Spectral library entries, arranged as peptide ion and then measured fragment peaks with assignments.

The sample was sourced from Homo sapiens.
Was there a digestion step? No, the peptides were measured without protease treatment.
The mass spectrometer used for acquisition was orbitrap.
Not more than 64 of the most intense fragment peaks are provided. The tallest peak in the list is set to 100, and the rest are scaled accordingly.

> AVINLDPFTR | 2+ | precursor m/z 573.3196
86.097[45] = immonium L/I
87.045[3]
89.060[10]
97.066[3]
120.081[2] = immonium F
129.103[1]
133.086[9]
143.118[27] = a2
169.134[1]
171.113[26] = b2
173.128[1]
175.119[4] = y1
177.112[1]
183.114[1]
185.164[1]
197.128[3]
200.139[3] = internal IN-CO
211.108[1]
217.865[5]
228.135[15] = internal IN
239.175[2]
245.127[1] = internal PF
276.165[1] = y2
284.197[1] = b3
299.171[2]
341.218[1] = internal INL
367.232[2]
398.240[2] = b4
439.223[1]
474.280[8]
503.261[2] = y4-NH3
520.288[100] = y4
635.315[17] = y5
748.404[17] = y6
845.408[2] = y7-NH3
862.443[50] = y7
975.528[16] = y8
976.519[7]
986.493[2]
Posterior probability: 0.99

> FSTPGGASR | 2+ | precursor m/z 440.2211
70.066[11] = immonium P
72.082[4]
74.061[13] = immonium T
84.045[6]
84.081[2]
86.061[1]
86.097[5]
110.072[2]
113.072[1]
120.081[17] = immonium F
122.082[1]
129.102[5]
131.082[3] = internal AS-CO
136.076[3]
153.103[2]
155.082[1] = internal PG
159.078[3] = internal AS
171.077[2]
171.113[1] = internal TP-CO
173.129[1]
175.119[4] = y1
181.097[1] = internal TP-H2O
183.113[1]
189.102[2]
199.107[1] = internal TP
207.113[6] = a2
217.098[10] = b2-H2O
217.447[2]
234.145[2]
235.108[4] = b2
238.118[2]
272.138[2]
318.146[7] = b3-H2O
323.175[2]
333.215[1]
358.706[2]
390.210[7] = y4
446.299[1]
447.233[16] = y5
527.259[2] = y6-NH3
544.285[100] = y6
601.307[2]
609.308[3]
627.321[25] = y7-H2O
629.369[1]
645.331[14] = y7
696.340[2]
720.430[2]
732.363[5] = y8
893.587[2]
Posterior probability: 0.99

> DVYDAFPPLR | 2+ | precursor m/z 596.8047
85.029[3]
86.097[7] = immonium L/I
88.040[1] = a1
88.646[1]
96.375[1]
103.340[1]
104.072[1]
111.228[1]
115.278[1]
117.738[1]
120.081[16] = immonium F
127.039[2]
129.102[4]
136.076[61] = immonium Y
142.087[1]
169.097[2]
175.119[7] = y1
187.108[100] = a2
215.104[37] = b2
218.835[5]
251.102[3] = internal YD-CO
263.140[1] = internal VY
277.119[2]
279.098[19] = internal YD
285.029[1]
334.139[2] = internal DAF
345.271[1]
350.134[16] = internal YDA
378.164[2] = b3
385.256[2] = y3
386.844[1]
422.277[1]
464.297[1] = y4-H2O
465.277[4] = y4-NH3
482.311[90] = y4
493.191[3] = b4
564.218[1]
629.379[49] = y5
700.405[44] = y6
768.412[2]
815.441[53] = y7
816.432[11]
867.475[5]
977.474[3]
978.500[53] = y8
Posterior probability: 0.99